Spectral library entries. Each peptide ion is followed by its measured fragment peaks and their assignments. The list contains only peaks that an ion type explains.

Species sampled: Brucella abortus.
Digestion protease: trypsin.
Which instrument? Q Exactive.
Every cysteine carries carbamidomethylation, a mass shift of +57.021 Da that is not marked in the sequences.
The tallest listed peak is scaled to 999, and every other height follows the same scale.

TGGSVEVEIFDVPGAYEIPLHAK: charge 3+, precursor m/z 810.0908
m/z 120.081 (136)[imm(F)] m/z 127.087 (38)[int(PG-28)] m/z 131.082 (26)[a2] m/z 136.076 (52)[imm(Y)] m/z 155.082 (173)[int(PG)]
m/z 201.124 (26)[y2-17] m/z 216.099 (72)[b3] m/z 218.151 (65)[y2] m/z 226.119 (225)[int(PGA)] m/z 229.119 (77)[int(VE)]
m/z 263.103 (132)[int(FD)] m/z 285.118 (117)[b4-18] m/z 293.115 (54)[int(YE)] m/z 303.129 (86)[b4] m/z 348.203 (73)[int(PLH)]
m/z 355.209 (140)[y3] m/z 358.161 (83)[int(EVE)] m/z 374.206 (28)[a5] m/z 376.185 (101)[int(IFD)] m/z 384.188 (127)[b5-18]
m/z 389.184 (79)[int(PGAY)] m/z 402.199 (72)[b5] m/z 419.241 (49)[int(PLHA)] m/z 471.247 (51)[int(EVEI)] m/z 505.229 (95)[int(EIFD)]
m/z 513.232 (161)[b6-18] m/z 518.227 (146)[int(PGAYE)] m/z 531.244 (98)[b6] m/z 565.347 (831)[y5] m/z 598.329 (489)[y11^2]
m/z 612.302 (103)[b7-18] m/z 630.311 (110)[b7] m/z 631.308 (130)[int(PGAYEI)] m/z 678.432 (225)[y6] m/z 741.344 (106)[b8-18]
m/z 759.355 (178)[b8] m/z 807.472 (193)[y7] m/z 854.424 (70)[b9-18] m/z 872.437 (154)[b9] m/z 970.540 (229)[y8]
m/z 1041.574 (84)[y9] m/z 1098.598 (256)[y10] m/z 1134.538 (157)[b11] m/z 1195.650 (999)[y11] m/z 1233.591 (28)[b12]
m/z 1294.706 (51)[y12] m/z 1409.755 (38)[y13] m/z 1556.794 (46)[y14]
P(correct): 99%